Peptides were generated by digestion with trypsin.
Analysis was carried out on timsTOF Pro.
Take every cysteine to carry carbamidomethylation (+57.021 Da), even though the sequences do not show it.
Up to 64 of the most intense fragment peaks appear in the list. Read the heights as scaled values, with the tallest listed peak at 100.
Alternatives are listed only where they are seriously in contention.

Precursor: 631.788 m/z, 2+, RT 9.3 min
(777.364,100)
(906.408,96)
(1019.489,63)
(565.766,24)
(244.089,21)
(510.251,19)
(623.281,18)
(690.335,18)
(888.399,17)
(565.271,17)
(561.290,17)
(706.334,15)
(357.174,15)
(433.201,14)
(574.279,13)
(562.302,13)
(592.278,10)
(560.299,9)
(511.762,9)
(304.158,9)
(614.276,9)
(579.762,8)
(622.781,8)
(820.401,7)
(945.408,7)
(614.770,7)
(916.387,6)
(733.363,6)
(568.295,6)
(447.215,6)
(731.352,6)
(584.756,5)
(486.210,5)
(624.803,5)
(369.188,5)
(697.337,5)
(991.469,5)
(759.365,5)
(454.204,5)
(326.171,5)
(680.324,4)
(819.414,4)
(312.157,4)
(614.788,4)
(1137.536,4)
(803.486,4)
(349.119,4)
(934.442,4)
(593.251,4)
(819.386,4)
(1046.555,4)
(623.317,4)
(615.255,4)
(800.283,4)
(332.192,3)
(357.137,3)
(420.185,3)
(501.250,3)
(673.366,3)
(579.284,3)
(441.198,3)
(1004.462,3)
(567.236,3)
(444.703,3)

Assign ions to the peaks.
244.089 (b2); 304.158 (y2); 357.174 (b3); 433.201 (y3); 444.703 (y7-H2O(2+)); 486.210 (b4); 501.250 (y8-H2O(2+)); 510.251 (y8(2+)); 561.290 (y4); 565.271 (y9-H2O(2+)); 565.766 (y9-NH3(2+)); 574.279 (y9(2+)); 622.781 (prec-H2O(2+)); 623.281 (prec-NH3(2+)); 690.335 (y5); 759.365 (y6-H2O); 777.364 (y6); 888.399 (y7-H2O); 906.408 (y7); 1019.489 (y8)

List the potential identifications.
DQLESEKEER (firm)

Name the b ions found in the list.
b2, b3 and b4.

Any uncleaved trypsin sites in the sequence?
Yes, 1; the enzyme did not cut after K7.

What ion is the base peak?
m/z 777.364, ion y6, the last 6 residues (SEKEER), charge 1+.

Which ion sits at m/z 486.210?
m/z 486.210 is b4: the first 4 residues (DQLE), charge 1+.